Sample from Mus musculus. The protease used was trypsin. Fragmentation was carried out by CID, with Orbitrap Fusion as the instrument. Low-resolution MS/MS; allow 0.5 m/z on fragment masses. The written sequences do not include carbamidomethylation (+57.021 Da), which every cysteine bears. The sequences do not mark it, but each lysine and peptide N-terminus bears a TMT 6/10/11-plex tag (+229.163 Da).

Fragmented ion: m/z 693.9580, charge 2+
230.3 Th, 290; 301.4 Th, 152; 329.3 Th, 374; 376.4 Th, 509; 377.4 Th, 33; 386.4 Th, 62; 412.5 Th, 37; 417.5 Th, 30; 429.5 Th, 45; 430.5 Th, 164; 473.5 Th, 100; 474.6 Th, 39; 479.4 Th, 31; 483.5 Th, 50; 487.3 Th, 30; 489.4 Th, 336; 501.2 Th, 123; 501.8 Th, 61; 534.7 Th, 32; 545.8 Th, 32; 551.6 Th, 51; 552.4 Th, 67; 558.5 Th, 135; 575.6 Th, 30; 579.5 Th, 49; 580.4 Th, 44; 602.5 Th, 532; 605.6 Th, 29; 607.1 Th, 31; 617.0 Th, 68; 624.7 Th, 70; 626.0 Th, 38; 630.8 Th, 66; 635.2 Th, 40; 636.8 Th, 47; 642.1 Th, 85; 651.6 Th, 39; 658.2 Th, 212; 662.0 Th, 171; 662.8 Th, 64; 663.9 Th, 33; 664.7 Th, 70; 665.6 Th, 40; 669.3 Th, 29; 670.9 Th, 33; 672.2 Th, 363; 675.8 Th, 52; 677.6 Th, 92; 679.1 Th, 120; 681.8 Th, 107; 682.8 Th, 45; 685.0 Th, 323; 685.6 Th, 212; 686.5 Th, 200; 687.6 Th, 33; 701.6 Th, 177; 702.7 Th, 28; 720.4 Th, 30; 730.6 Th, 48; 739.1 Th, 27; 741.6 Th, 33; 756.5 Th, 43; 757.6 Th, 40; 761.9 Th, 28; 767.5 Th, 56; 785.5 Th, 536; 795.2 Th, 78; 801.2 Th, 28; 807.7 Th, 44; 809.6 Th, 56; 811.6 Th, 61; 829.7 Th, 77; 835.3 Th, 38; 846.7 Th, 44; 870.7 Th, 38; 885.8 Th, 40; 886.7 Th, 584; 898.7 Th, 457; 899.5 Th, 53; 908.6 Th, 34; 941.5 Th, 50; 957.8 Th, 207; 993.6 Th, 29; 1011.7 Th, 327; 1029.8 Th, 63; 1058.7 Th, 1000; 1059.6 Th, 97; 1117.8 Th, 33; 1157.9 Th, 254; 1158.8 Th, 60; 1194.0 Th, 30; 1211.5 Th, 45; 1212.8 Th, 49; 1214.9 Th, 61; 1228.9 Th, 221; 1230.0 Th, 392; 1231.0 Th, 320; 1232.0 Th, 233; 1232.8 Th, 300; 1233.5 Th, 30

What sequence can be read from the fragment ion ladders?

Precursor m/z 693.9580, charge 2+, neutral mass 1385.901 Da.

Stepping through the y ions from the C-terminus, beginning from water plus a proton (19.018):
y1 376.4: +357.4 = K(+229.16)
y2 489.4: +113.0 = L/I
y3 602.5: +113.1 = L/I
y4 701.6: +99.1 = V
y5 829.7: +128.1 = Q
y6 886.7: +57.0 = G
y7 957.8: +71.1 = A
y8 1058.7: +100.9 = T
What is left from the last y ion to MH+: 328.2 = V with the terminal +229.16

From the N-terminus, the b series, with one proton (1.007) as its origin:
b1 329.3: +328.3 = V with the terminal +229.16
b2 430.5: +101.2 = T
b? 558.5: +128.0 = possibly Q, or A + G (order not shown)
b? 686.5: +128.0 = Q
b? 785.5: +99.0 = V
b? 898.7: +113.2 = L/I
b? 1011.7: +113.0 = L/I
What is left from the last b ion to MH+ less water: 357.2 = K(+229.16)

The matched peptide reads VTAGQVLLK and has a calculated mass of 1385.901 Da. These steps cannot tell L from I.

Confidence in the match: very high, 99%
Ion assignments: 301.4 = a1, 329.3 = b1, 376.4 = y1, 377.4 = y1 isotope, 430.5 = b2, 473.5 = a3, 489.4 = y2, 558.5 = b4, 602.5 = y3, 685.0 = prec-H2O++, 686.5 = b5, 687.6 = b5 isotope, 701.6 = y4, 702.7 = y4 isotope, 767.5 = b6-H2O, 785.5 = b6, 811.6 = y5-H2O, 829.7 = y5, 886.7 = y6, 898.7 = b7, 899.5 = b7 isotope, 957.8 = y7, 1011.7 = b8, 1058.7 = y8, 1059.6 = y8 isotope